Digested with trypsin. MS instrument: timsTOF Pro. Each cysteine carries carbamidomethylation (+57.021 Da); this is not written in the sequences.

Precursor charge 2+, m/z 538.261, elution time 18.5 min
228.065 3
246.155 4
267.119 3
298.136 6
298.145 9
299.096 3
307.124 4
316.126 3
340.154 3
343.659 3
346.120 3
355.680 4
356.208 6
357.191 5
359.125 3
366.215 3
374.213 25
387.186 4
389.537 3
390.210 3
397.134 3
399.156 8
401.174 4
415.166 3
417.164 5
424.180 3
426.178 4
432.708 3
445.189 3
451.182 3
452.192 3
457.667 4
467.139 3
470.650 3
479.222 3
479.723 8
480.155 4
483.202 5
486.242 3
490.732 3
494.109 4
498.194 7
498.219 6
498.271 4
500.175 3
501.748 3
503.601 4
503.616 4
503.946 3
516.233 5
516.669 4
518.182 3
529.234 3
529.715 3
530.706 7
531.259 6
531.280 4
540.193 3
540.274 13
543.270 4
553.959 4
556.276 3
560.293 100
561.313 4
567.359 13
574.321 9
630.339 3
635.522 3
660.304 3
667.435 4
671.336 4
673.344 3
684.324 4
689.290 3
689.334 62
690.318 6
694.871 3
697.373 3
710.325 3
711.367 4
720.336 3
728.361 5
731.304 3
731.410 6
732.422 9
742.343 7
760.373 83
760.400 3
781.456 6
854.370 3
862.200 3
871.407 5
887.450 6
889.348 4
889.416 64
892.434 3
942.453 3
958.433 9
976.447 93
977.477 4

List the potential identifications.
VSEAEWQAR
Estimated confidence: 99%

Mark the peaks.
ion	m/z
y2	246.155
b3-H2O	298.136
y3-NH3	357.191
y3	374.213
b4	387.186
SEAE internal	417.164
y8-H2O++	479.723
b5-H2O	498.219
b5	516.233
y4-NH3	543.270
y4	560.293
y5	689.334
y6	760.373
y7-H2O	871.407
y7	889.416
y8-H2O	958.433
y8	976.447

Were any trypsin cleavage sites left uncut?
None.

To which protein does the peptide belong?
Putative aldolase class 2 protein CC_1201 (CC_1201, Q9A8Z4), residues 15 to 23.

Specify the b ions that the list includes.
b4 and b5.

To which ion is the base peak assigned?
Peak at m/z 560.293, assigned y4: the last 4 residues (WQAR), charge 1+.